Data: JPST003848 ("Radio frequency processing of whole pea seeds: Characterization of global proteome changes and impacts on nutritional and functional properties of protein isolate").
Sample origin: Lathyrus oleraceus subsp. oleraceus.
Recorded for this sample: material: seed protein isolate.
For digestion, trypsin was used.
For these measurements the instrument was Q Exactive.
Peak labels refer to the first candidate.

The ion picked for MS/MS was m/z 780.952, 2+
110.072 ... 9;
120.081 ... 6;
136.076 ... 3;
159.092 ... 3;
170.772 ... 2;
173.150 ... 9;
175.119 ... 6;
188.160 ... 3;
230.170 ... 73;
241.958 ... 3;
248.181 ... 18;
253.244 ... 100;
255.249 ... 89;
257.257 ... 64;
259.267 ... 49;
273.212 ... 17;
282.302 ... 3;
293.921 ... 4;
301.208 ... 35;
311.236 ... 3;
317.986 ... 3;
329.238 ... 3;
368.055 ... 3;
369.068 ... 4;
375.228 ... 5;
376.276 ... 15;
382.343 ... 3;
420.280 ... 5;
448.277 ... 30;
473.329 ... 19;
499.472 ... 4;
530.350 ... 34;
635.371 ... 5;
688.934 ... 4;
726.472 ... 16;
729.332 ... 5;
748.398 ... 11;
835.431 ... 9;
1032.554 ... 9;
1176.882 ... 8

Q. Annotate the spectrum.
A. {"y(1) +K(+229.16)": 376.276, "y(2) +P": 473.329, "y(3) +G": 530.350, "y(5) +PV": 726.472, "b(1) +(+229.16)-A": 301.208, "b(2) +F": 448.277, "b(4) +WN": 748.398, "b(5) +S": 835.431, "a(1)": 273.212, "a(2)": 420.280, "immonium F": 120.081, "immonium W": 159.092, "whole tag": 230.170}

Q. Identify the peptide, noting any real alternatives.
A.
1. (+229.16)-AFWNSPVGPK(+229.16), 0.99

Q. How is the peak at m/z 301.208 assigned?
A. The signal at m/z 301.208 is annotated b(1): the first residue (A), charge 1+.

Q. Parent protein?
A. Mitochondrial pyruvate carrier (KIW84_066224, A0A9D4WJ99, Pisum sativum), residues 6 to 15.

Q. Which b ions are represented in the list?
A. b1, b2, b4 and b5.